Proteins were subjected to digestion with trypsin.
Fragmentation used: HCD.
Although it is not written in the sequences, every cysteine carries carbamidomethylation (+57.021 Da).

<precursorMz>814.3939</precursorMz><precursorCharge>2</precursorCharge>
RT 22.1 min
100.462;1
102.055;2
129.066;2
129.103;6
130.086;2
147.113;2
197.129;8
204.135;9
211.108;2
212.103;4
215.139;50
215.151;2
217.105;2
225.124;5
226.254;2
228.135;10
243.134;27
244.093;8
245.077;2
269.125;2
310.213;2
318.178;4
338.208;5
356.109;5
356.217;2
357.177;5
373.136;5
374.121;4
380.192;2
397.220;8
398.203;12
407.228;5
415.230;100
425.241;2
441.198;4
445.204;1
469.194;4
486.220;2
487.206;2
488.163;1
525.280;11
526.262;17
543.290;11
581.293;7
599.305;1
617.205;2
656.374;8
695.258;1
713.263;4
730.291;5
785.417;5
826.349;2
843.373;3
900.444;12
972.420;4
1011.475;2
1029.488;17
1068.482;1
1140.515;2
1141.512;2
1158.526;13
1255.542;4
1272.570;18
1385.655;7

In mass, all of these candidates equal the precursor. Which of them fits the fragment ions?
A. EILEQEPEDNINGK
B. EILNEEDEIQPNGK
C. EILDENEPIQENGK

(B)
Matched b and y fragment ions: 7 for A, 17 for B and 9 for C.

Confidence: high, 99%
Fragment matches: 415.230 = y4, 215.139 = a2, 243.134 = b2, 1272.570 = y11, 526.262 = y5-NH3, 1029.488 = y9, 1158.526 = y10, 900.444 = y8, 398.203 = y4-NH3, 543.290 = y5, 228.135 = LN internal, 204.135 = y2, 244.093 = NE internal, 397.220 = y4-H2O, 656.374 = y6, 1385.655 = y12, 581.293 = b5-H2O, 129.103 = y1-H2O, 225.124 = b2-H2O, 357.177 = LNE internal, 785.417 = y7, 373.136 = NEE internal, 338.208 = b3-H2O, 356.109 = EED-H2O internal, 318.178 = y3, 212.103 = PN internal, 374.121 = EED internal, 972.420 = b8, 1255.542 = y11-NH3, 843.373 = b7, 147.113 = y1, 356.217 = b3, 1011.475 = y9-H2O, 269.125 = PNG internal, 245.077 = ED internal, 486.220 = LNEE internal, 1141.512 = y10-NH3, 1140.515 = y10-H2O, 487.206 = EDEI internal, 130.086 = y1-NH3, 826.349 = b7-NH3, 102.055 = a1, 1068.482 = b9-NH3, 599.305 = b5, 488.163 = NEED internal